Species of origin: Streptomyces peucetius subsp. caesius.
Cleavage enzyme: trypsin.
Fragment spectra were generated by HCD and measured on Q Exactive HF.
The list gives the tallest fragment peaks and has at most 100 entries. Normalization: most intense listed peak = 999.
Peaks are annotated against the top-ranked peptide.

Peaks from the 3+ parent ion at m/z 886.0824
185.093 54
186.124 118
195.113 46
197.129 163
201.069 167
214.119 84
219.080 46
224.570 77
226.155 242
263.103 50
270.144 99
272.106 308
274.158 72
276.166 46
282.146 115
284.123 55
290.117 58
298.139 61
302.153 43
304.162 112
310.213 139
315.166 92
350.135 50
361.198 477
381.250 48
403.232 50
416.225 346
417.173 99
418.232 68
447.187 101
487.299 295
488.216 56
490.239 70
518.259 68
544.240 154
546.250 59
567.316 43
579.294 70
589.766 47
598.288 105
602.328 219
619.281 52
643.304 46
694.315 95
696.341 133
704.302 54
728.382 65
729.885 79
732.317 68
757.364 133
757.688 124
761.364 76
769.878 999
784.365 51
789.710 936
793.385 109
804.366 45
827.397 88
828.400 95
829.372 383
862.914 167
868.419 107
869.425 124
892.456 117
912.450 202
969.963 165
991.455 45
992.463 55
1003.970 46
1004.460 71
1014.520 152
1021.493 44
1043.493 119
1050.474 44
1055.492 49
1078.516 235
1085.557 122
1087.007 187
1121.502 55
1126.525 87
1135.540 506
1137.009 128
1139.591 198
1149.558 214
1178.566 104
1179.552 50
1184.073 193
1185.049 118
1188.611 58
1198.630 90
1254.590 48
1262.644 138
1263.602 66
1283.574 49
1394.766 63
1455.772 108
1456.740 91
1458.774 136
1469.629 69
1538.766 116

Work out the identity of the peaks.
{"y2": 361.198, "y3": 490.239, "y4": 619.281, "y9^2": 598.288, "y11^2": 696.341, "y12": 1538.766, "y12^2": 769.878, "y13^2": 827.397, "y14^2": 862.914, "y15^2": 912.450, "y16^2": 969.963, "y17^2": 1043.493, "y18^2": 1087.007, "y19^2": 1135.540, "y20^2": 1184.073, "y20^3": 789.710, "b2": 219.080, "b3": 290.117, "y9-NH3^2": 589.766, "y12-NH3^2": 761.364, "y18-NH3^2": 1078.516, "y19-H2O^2": 1126.525, "y22-NH3^2": 1254.590, "b2-H2O": 201.069, "b3-H2O": 272.106, "internal-PPS": 282.146, "internal-SFD": 350.135, "internal-PSFD": 447.187, "internal-REEE": 544.240}

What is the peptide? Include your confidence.
#1 MSAPPSFDVADFPVPHGREEEWR (confidence 99%)